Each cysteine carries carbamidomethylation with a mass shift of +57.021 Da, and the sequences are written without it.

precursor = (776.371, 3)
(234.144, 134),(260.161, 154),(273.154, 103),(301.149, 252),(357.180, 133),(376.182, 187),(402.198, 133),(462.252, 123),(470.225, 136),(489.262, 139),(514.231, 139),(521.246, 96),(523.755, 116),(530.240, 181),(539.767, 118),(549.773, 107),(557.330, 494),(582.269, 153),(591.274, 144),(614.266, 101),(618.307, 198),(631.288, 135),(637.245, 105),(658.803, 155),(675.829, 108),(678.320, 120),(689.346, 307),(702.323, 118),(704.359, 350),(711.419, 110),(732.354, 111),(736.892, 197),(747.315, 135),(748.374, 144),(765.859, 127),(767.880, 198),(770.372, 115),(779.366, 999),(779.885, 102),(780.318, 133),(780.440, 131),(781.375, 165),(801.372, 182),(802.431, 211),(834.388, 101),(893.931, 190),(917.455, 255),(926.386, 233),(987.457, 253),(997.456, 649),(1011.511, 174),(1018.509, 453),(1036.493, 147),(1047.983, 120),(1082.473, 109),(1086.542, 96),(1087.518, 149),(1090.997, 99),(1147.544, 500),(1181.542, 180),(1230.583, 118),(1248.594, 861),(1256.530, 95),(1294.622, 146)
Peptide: GPTVDAHWIHDSPIHSDVESK
Certainty: 0.90
Close rivals: none in contention
PTMs: none
Chemical formula: C102H151N29O34
Calculated monoisotopic mass: 2326.0978 Da
Matched intensity: 15%
Bonds covered: 12 of 20
Neutral mass: 2326.091 Da
Explained peaks: 893.931 -> y15++; 801.372 -> y7+; 1011.511 -> y9+; 658.803 -> b12++; 1036.493 -> y18++; 470.225 -> b5+; 234.144 -> y2+; 462.252 -> y4+; 678.320 -> b7+; 770.372 -> precursor-H2O+++; 732.354 -> y13++; 675.829 -> y12++; 549.773 -> y10++; 1090.997 -> b20++
Another precursor seems to contribute: SNVTETDIAEINDK, charge 2, m/z 774.87; its peaks: 301.149 -> b3+; 376.182 -> y3+; 402.198 -> b4+; 489.262 -> y4+; 618.307 -> y5+; 689.346 -> y6+; 747.315 -> b7+; 802.431 -> y7+; 917.455 -> y8+; 1018.509 -> y9+; 1147.544 -> y10+; 1248.594 -> y11+

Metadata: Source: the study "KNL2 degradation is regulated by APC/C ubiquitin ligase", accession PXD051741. Material from Arabidopsis thaliana was analysed. Conditions of this sample: extract: IgG bead affinity purification, in-gel tryptic digest. The digesting enzyme was trypsin. The instrument was maXis.